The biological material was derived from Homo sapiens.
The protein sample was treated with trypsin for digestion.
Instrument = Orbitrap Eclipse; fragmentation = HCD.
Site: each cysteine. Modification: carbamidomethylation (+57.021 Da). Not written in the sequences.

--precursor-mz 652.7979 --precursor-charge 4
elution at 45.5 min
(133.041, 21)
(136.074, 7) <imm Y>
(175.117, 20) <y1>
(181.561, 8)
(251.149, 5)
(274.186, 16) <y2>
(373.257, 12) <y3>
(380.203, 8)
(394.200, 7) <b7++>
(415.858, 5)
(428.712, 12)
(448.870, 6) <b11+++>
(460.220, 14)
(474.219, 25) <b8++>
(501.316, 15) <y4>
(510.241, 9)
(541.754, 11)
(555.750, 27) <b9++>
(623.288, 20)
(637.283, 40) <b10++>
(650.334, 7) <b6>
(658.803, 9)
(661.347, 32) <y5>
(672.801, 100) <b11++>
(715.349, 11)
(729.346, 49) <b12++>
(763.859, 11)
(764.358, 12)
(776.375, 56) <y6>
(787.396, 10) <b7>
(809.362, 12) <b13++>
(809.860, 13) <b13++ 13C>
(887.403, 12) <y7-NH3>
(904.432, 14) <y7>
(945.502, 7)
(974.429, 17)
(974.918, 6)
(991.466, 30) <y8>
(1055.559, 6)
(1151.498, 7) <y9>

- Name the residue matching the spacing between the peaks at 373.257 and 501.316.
  The interval measures 128.059 and matches glutamine (Q), residue mass 128.059.

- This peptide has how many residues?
  Residues: 21.

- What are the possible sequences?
  HRDLAGHCYYALCSQDCQVVR
Chance of being right: 99%
Not ruled out: nothing close

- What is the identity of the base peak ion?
  m/z 672.801 is due to b11++, that is, the first 11 residues (HRDLAGHCYYA), charge 2+.

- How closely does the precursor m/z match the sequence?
  The error is +3.7 ppm, given a calculated m/z of 652.7955.

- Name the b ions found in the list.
  b6, b7, b8, b9, b10, b11, b12 and b13.

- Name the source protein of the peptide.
  Mucin-5AC (MUC5AC, P98088), residues 4800 to 4820.